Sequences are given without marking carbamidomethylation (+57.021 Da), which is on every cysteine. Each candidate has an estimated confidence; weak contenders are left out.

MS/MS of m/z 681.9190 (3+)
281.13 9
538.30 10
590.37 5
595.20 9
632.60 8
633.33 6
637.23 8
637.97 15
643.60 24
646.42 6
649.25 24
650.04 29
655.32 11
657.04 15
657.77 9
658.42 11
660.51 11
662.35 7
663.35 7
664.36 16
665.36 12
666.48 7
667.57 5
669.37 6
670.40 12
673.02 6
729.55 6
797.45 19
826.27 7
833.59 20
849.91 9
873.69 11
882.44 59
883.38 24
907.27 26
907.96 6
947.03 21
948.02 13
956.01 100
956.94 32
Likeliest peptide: KEESEES(ph)EDDMGFGLFD (50%) or KEES(ph)EESEDDMGFGLFD (40%)
These differ only in where the modification sits.
Peak labels (top candidate): 281.13 y2; 655.32 y6; 797.45 b13²⁺; 826.27 b14²⁺; 882.44 b15²⁺; 956.01 b16²⁺; 637.23 y6-H2O; 646.42 b11-H3PO4²⁺; 833.59 b15-H3PO4²⁺; 947.03 b16-H2O²⁺; 649.25 p-H3PO4³⁺

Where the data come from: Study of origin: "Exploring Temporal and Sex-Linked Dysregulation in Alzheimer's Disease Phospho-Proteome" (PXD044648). Sample organism: Mus musculus. Experimental condition: material: hippocampus; time: 9 months of age; extract: TiO2-enriched phosphopeptides. Protease: trypsin. Instrument and fragmentation method: LTQ Orbitrap Elite, CID. Fragment m/z values are accurate only to about 0.5.